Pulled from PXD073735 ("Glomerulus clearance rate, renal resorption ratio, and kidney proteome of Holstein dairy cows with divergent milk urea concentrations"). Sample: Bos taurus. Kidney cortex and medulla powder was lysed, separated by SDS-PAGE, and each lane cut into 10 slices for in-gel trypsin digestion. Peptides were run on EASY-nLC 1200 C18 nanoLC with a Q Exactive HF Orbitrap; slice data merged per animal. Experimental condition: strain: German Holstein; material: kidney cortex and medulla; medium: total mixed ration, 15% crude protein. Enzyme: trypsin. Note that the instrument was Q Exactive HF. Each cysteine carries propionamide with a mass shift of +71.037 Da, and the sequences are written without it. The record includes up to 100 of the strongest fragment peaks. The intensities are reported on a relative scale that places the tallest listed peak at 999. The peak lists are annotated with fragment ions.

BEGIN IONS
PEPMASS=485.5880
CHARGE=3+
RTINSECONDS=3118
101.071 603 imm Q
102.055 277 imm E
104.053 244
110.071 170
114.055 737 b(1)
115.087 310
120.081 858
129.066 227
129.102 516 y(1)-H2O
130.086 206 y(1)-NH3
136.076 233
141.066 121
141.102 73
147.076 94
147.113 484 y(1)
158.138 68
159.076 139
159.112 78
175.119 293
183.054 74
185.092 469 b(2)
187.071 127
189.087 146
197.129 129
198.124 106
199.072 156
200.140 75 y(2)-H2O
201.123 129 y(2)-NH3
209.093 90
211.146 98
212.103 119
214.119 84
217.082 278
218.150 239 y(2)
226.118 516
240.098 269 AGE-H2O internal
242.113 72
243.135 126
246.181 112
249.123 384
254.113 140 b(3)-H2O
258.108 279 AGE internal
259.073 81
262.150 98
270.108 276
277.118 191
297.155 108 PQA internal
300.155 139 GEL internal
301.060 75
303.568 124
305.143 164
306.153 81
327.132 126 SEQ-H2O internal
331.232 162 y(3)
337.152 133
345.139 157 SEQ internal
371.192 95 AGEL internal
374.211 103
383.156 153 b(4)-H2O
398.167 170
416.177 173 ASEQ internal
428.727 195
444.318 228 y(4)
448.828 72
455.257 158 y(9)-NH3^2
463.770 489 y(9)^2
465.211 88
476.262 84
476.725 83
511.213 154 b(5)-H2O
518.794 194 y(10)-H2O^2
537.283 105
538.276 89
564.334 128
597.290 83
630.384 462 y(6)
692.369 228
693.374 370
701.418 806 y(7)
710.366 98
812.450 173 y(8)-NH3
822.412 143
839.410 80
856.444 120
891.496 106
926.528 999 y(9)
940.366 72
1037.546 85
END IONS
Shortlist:
1. (+42.01)-AASEQPQAGELLAK (0.99)
Chemical formula: C62H103N17O23 | Monoisotopic mass: 1453.7413 Da | Error: +0.6 ppm | Backbone bonds with an ion: 9 of 13 | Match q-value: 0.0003